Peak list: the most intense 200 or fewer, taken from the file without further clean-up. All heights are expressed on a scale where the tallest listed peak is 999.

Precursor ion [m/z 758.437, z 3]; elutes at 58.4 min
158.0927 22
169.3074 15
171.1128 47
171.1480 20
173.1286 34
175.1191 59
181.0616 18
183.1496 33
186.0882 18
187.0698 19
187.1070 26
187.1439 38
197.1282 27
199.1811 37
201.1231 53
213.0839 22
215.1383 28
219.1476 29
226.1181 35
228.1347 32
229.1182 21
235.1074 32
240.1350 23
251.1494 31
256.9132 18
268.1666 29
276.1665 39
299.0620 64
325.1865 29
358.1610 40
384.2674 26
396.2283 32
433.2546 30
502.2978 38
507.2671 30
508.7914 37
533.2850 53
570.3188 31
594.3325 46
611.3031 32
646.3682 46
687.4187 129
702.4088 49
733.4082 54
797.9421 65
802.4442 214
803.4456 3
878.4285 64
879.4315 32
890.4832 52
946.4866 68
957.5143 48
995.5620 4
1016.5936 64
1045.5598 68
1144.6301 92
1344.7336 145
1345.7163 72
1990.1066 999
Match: LGLPIGQHISIGATIDGKEVVR
Estimated probability: 99%
Calculated mass: 2272.2903 Da
Intensity explained: 66%
Cleavages seen: 11 of 21
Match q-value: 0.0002
Precursor neutral mass: 2272.289 Da
Residues the ladder does not order: L1-G2, P4-I5, G6-Q7, H8-I9, G12-I15, G17-K18, E19-V21
Peak identities: 158.09 (y1-NH3); 171.11 (b2); 173.13 (IS-CO internal); 175.12 (y1); 186.09 (GQ internal); 187.14 (TI-CO internal); 197.13 (TI-H2O internal); 201.12 (IS internal); 215.14 (TI internal); 229.12 (ID internal); 251.15 (HI internal); 268.17 (GLP internal); 502.30 (y4); 508.79 (b10^2+); 533.29 (PIGQH internal); 646.37 (PIGQHI internal); 687.42 (y6); 797.94 (y15^2+); 802.44 (y7); 803.45 (y7 M+1); 890.48 (y17^2+); 995.56 (y19^2+); 1016.59 (b10); 1144.63 (y11); 1344.73 (y13); 1990.11 (y19)

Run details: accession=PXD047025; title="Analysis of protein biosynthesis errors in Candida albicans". The sample is from Candida albicans. The sample: strain: T0; genotype: wild type; material: cells; medium: YPD; time: exponential phase (OD 1.0-1.5). Digestion enzyme: trypsin. MS/MS acquired on Q Exactive.